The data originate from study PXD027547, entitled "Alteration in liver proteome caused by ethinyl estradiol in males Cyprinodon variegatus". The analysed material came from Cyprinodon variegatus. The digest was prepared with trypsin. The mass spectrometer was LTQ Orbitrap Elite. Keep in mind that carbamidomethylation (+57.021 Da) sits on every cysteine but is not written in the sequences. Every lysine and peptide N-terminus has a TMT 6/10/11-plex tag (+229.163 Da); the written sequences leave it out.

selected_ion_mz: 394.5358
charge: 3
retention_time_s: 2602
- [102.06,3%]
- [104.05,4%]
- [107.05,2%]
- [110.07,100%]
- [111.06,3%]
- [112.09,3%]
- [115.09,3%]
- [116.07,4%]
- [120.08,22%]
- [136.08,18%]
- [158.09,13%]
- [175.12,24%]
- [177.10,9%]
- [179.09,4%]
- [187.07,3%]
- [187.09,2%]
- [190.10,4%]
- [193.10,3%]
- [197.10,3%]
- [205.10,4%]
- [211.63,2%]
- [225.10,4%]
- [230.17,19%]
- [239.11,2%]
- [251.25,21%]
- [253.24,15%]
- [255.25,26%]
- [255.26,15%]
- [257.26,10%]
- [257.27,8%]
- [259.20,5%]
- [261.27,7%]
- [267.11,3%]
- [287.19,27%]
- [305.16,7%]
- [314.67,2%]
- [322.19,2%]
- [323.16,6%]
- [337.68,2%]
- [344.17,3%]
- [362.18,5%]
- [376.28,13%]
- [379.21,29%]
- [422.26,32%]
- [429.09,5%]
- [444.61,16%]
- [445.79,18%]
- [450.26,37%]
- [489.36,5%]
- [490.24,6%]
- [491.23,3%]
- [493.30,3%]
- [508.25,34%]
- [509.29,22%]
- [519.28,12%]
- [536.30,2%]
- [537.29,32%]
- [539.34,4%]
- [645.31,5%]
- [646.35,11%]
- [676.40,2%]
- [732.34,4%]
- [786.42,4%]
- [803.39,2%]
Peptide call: GYSHEGFR
Probability correct: 0.99
Lower-ranked matches: none found
Chemical formula: C50[13C]4H77N14[15N]O15 | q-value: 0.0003 | Protein match: pyridoxal 5'-phosphate synthase (A0A3Q2E5P9) | Position in protein: 118-125 | Species: Cyprinodon variegatus | Precursor neutral mass: 1180.586 Da | Stretches of unproven order: none
Matched peaks: 110.07 immonium H | 450.26 b(2) | 508.25 y(4) | 422.26 a(2) | 537.29 b(3) | 379.21 y(3) | 287.19 b(1) | 175.12 y(1) | 509.29 a(3) | 120.08 immonium F | 230.17 cleaved tag | 136.08 immonium Y | 158.09 y(1)-NH3 | 519.28 b(3)-H2O | 177.10 int. GF-CO | 305.16 y(2)-NH3 | 323.16 y(5)²⁺ | 490.24 y(4)-H2O | 645.31 y(5) | 362.18 y(3)-NH3 | 259.20 a(1) | 225.10 int. SH | 205.10 int. GF | 732.34 y(6) | 187.07 int. EG | 112.09 immonium R-NH3 | 102.06 immonium E | 267.11 int. HE | 197.10 int. SH-CO | 491.23 y(4)-NH3 | 322.19 y(2) | 239.11 int. HE-CO | 337.68 b(4)²⁺ | 803.39 b(5)